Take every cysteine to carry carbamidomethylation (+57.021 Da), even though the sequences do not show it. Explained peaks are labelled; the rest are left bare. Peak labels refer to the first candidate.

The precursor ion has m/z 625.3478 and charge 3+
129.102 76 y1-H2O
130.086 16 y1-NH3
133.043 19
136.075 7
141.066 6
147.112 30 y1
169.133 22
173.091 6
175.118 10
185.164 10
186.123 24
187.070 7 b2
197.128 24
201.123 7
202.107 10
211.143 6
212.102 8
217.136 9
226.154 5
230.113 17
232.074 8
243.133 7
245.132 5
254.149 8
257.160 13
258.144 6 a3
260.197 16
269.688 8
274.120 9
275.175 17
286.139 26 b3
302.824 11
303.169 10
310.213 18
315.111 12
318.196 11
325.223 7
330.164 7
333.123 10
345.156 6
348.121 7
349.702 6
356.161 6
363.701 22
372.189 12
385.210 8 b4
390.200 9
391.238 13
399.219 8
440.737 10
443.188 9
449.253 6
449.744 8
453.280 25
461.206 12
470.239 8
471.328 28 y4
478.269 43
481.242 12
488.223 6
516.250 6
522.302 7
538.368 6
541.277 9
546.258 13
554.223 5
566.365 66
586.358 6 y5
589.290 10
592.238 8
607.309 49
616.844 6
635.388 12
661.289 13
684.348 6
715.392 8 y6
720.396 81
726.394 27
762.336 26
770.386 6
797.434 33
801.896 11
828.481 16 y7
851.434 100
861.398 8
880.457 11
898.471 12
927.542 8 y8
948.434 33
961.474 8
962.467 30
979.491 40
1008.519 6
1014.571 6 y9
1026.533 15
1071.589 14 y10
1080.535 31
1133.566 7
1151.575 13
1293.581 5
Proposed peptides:
1. ADVVISAFGSVLEDPKVK (good)
PTMs: none; Monoisotopic mass: 1873.0197 Da; Bond coverage: 11 of 17; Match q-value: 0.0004; From protein: Dihydropyrimidine dehydrogenase [NADP(+)] (Dpyd, Q8CHR6); Taxon: Mus musculus; Measured neutral mass: 1873.022 Da
Probable co-eluting peptide: AGKPVICATQMLESMIK/3 at m/z 626.33, with 257.160 = b3 | 260.197 = y2 | 391.238 = y3 | 453.280 = b5 | 478.269 = y4 | 566.365 = b6 | 607.309 = y5 | 720.396 = y6 | 726.394 = b7 | 797.434 = b8 | 851.434 = y7 | 979.491 = y8 | 1026.533 = b10 | 1080.535 = y9 | 1151.575 = y10

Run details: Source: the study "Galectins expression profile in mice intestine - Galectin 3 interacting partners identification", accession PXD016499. The sample was obtained from Mus musculus. Experimental condition: strain: C57BL/6; material: jejunum enterocytes. The protease here was trypsin. Note that fragmentation was by HCD.